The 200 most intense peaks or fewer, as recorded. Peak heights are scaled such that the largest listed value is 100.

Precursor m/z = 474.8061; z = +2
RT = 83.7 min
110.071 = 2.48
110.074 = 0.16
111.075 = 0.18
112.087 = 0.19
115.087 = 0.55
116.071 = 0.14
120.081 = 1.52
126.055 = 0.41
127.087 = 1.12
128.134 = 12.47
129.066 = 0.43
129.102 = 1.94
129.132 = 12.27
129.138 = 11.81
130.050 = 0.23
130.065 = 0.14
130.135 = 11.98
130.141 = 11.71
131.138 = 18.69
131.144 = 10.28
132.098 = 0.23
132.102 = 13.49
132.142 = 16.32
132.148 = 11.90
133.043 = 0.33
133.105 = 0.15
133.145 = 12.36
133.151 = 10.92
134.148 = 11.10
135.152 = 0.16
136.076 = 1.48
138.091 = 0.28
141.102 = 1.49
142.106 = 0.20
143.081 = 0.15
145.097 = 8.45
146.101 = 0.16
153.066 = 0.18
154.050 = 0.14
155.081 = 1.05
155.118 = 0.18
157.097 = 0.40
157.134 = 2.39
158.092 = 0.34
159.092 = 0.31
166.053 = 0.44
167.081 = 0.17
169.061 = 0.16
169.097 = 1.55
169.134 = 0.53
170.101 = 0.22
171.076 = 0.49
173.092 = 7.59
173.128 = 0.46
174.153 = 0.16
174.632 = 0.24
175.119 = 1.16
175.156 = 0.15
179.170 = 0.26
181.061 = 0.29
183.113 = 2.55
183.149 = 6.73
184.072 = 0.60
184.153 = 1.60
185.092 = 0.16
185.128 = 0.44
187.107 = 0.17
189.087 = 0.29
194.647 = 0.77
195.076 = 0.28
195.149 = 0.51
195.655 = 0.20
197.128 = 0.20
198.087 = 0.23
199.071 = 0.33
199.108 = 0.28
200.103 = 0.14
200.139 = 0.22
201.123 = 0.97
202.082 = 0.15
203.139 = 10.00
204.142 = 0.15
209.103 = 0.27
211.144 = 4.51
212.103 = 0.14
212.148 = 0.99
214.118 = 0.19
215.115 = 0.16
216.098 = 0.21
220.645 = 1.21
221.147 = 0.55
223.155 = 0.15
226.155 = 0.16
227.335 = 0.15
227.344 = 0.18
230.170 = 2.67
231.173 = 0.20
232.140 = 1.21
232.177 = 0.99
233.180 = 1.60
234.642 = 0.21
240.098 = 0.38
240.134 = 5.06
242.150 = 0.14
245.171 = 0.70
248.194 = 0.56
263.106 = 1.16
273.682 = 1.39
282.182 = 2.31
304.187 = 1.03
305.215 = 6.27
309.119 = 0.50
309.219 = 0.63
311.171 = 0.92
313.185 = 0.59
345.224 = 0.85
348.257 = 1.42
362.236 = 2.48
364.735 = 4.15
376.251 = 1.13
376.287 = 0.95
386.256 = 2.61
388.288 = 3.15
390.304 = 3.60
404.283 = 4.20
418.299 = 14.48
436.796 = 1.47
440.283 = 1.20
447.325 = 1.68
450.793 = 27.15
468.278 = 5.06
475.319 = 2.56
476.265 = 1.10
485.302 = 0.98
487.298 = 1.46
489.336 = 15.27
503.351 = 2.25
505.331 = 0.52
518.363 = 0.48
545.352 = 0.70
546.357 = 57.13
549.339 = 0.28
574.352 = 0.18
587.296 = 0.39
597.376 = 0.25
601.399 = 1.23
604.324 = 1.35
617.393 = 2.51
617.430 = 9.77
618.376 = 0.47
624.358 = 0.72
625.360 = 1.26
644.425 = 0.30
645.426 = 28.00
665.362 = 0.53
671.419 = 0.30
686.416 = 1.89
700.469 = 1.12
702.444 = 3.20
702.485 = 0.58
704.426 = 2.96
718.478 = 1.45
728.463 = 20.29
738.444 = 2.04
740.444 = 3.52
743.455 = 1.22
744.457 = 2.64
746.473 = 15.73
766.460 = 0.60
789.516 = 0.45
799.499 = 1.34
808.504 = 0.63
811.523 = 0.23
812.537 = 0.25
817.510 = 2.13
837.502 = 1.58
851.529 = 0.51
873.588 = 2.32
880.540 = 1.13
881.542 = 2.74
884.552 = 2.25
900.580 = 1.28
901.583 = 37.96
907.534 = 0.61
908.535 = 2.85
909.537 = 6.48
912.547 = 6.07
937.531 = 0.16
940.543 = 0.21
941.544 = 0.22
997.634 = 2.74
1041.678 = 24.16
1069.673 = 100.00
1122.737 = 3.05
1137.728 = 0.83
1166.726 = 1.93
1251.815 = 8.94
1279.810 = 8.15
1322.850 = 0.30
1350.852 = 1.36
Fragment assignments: 203.139 is y2; 304.187 is y3; 418.299 is b1; 489.336 is b2; 546.357 is b3; 645.426 is b4; 746.473 is b5; 817.510 is b6; 185.128 is y2-H2O; 728.463 is b5-H2O; 799.499 is b6-H2O; 390.304 is a1; 518.363 is a3; 617.430 is a4; 718.478 is a5; 789.516 is a6; 305.215 is intact tag; 128.134 is reporter ion; 129.132 is reporter ion; 129.138 is reporter ion; 130.135 is reporter ion; 130.141 is reporter ion; 131.138 is reporter ion; 131.144 is reporter ion; 132.142 is reporter ion; 132.148 is reporter ion; 133.145 is reporter ion; 133.151 is reporter ion; 134.148 is reporter ion; 135.152 is reporter ion; 204.142 is y2 M+1
Potential peptides:
#1 (+304.21)-LAGVTAL	99%
Formula: C37[13C]7H78N8[15N]2O12
Theoretical neutral mass: 947.5976 Da
Error: +0.0 ppm
Share of listed intensity explained: 45%
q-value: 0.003
From protein: Acyl-protein thioesterase 1 (Lypla1, P70470)
Neutral mass: 947.598 Da
Cleavage: one end was not made by the enzyme
Residues whose order the peaks leave open: none

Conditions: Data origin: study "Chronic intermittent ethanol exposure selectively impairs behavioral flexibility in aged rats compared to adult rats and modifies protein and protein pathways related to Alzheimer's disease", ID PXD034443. Material from Rattus norvegicus was analysed. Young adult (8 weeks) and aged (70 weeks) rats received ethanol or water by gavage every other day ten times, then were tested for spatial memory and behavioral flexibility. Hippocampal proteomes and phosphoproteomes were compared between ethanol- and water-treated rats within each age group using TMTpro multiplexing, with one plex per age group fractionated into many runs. Experimental condition: material: hippocampus; time: aged (70 weeks old at start); tmt mix: ethanol gavage and water gavage rats; fraction: 8. Digestion protease: trypsin. Measurements were performed with Q Exactive HF as the instrument.